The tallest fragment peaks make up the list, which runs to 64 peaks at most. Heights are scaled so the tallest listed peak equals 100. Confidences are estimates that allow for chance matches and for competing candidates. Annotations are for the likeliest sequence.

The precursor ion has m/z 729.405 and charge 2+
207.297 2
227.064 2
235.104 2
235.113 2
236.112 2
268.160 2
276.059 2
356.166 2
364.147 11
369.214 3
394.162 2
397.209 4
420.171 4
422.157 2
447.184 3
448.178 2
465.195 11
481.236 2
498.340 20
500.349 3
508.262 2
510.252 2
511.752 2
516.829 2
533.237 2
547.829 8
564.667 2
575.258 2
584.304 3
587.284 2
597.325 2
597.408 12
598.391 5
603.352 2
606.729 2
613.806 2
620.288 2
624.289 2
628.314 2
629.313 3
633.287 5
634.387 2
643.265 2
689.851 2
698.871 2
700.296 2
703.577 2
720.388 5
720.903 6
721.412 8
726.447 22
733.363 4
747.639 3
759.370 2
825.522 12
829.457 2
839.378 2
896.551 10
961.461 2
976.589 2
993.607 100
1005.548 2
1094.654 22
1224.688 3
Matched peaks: y4 at 498.340 | y5 at 597.408 | y6 at 726.447 | y7 at 825.522 | y8 at 896.551 | y9 at 993.607 | y10 at 1094.654 | y10^2+ at 547.829 | b2 at 235.104 | b3 at 364.147 | b4 at 465.195 | b6 at 633.287 | y9-NH3 at 976.589 | y11-H2O^2+ at 603.352 | b4-H2O at 447.184 | precursor-H2O^2+ at 720.388 | int. TPAV at 369.214 | int. YET at 394.162 | int. PAVE at 397.209
Candidate: AYETPAVEVPLIR
Posterior probability: 0.99
Mods: none
Elemental formula: C67H108N16O20
Backbone bonds with an ion: 8 of 12
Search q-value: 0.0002
From protein: NAD-specific glutamate dehydrogenase GdhZ (gdhZ, A0A0H3C571)
Residues: 318-330
Protein's organism: Caulobacter vibrioides
Measured neutral mass: 1456.795 Da
Order taken from the database: A1-Y2, P10-R13

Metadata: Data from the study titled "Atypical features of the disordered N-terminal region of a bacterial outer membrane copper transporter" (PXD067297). Species sampled: Caulobacter vibrioides NA1000. Sample details: strain: NA1000; medium: PYE. Protease: trypsin. Source instrument: timsTOF Pro.